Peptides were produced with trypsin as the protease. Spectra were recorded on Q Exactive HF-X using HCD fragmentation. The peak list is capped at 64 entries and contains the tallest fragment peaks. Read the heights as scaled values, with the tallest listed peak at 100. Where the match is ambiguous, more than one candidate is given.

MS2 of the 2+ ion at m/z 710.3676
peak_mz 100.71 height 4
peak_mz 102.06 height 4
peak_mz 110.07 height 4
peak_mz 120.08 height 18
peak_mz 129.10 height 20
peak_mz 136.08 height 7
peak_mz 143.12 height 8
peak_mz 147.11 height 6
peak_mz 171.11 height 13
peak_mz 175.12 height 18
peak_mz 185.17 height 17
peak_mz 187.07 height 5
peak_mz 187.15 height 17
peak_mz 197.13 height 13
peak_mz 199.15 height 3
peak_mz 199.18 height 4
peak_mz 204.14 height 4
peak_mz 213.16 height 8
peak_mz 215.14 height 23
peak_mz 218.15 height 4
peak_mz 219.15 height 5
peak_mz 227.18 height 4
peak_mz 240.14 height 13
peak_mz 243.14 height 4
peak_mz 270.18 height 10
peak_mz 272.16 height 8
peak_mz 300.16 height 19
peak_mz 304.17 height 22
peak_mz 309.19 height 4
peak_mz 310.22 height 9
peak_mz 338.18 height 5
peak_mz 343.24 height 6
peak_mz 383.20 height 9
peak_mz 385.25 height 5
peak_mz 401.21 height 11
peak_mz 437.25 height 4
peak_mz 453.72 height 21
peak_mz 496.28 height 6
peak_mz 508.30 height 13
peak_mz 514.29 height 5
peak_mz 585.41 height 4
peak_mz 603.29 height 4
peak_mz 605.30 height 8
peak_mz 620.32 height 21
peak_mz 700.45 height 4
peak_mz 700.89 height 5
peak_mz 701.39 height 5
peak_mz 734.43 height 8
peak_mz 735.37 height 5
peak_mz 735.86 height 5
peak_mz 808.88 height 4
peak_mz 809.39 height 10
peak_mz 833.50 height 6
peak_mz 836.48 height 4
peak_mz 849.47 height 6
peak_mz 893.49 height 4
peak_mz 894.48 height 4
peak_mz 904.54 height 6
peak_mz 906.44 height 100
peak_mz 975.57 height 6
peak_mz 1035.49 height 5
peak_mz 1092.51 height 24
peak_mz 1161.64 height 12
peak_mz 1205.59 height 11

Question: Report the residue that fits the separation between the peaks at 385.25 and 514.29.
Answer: Spacing 129.04 -> glutamate (E), residue mass 129.04.

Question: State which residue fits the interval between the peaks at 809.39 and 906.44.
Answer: Gap: 97.05 | Match: proline (P) | Residue mass: 97.05

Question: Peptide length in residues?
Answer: 13 residues in total.

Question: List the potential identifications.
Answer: LTLGEPGFSVDER
Reliability: confident
Other contenders: none close

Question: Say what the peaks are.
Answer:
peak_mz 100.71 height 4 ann unknown
peak_mz 102.06 height 4 ann imm(E)
peak_mz 110.07 height 4 ann unknown
peak_mz 120.08 height 18 ann imm(F)
peak_mz 129.10 height 20 ann unknown
peak_mz 136.08 height 7 ann unknown
peak_mz 143.12 height 8 ann internal LG-CO
peak_mz 147.11 height 6 ann unknown
peak_mz 171.11 height 13 ann internal LG
peak_mz 175.12 height 18 ann y1
peak_mz 185.17 height 17 ann unknown
peak_mz 187.07 height 5 ann internal GE
peak_mz 187.15 height 17 ann a2
peak_mz 197.13 height 13 ann b2-H2O
peak_mz 199.15 height 3 ann unknown
peak_mz 199.18 height 4 ann unknown
peak_mz 204.14 height 4 ann unknown
peak_mz 213.16 height 8 ann unknown
peak_mz 215.14 height 23 ann b2
peak_mz 218.15 height 4 ann unknown
peak_mz 219.15 height 5 ann unknown
peak_mz 227.18 height 4 ann unknown
peak_mz 240.14 height 13 ann unknown
peak_mz 243.14 height 4 ann unknown
peak_mz 270.18 height 10 ann unknown
peak_mz 272.16 height 8 ann internal TLG
peak_mz 300.16 height 19 ann internal LGE
peak_mz 304.17 height 22 ann y2
peak_mz 309.19 height 4 ann unknown
peak_mz 310.22 height 9 ann b3-H2O
peak_mz 338.18 height 5 ann unknown
peak_mz 343.24 height 6 ann unknown
peak_mz 383.20 height 9 ann unknown
peak_mz 385.25 height 5 ann b4
peak_mz 401.21 height 11 ann internal TLGE
peak_mz 437.25 height 4 ann unknown
peak_mz 453.72 height 21 ann y8(2+)
peak_mz 496.28 height 6 ann b5-H2O
peak_mz 508.30 height 13 ann unknown
peak_mz 514.29 height 5 ann b5
peak_mz 585.41 height 4 ann unknown
peak_mz 603.29 height 4 ann unknown
peak_mz 605.30 height 8 ann y5
peak_mz 620.32 height 21 ann unknown
peak_mz 700.45 height 4 ann unknown
peak_mz 700.89 height 5 ann unknown
peak_mz 701.39 height 5 ann unknown
peak_mz 734.43 height 8 ann unknown
peak_mz 735.37 height 5 ann unknown
peak_mz 735.86 height 5 ann unknown
peak_mz 808.88 height 4 ann unknown
peak_mz 809.39 height 10 ann y7
peak_mz 833.50 height 6 ann unknown
peak_mz 836.48 height 4 ann unknown
peak_mz 849.47 height 6 ann unknown
peak_mz 893.49 height 4 ann unknown
peak_mz 894.48 height 4 ann unknown
peak_mz 904.54 height 6 ann unknown
peak_mz 906.44 height 100 ann y8
peak_mz 975.57 height 6 ann unknown
peak_mz 1035.49 height 5 ann y9
peak_mz 1092.51 height 24 ann y10
peak_mz 1161.64 height 12 ann unknown
peak_mz 1205.59 height 11 ann y11

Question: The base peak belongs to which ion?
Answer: What appears at m/z 906.44 is y8, namely the last 8 residues (PGFSVDER), charge 1+.

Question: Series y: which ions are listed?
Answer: y1, y2, y5, y7, y8, y9, y10 and y11.

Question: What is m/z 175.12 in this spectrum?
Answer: The ion y1 gives the peak at m/z 175.12; it corresponds to the last residue (R), charge 1+.

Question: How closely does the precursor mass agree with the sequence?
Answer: theoretical_mz=710.3594; error=+11.6 ppm.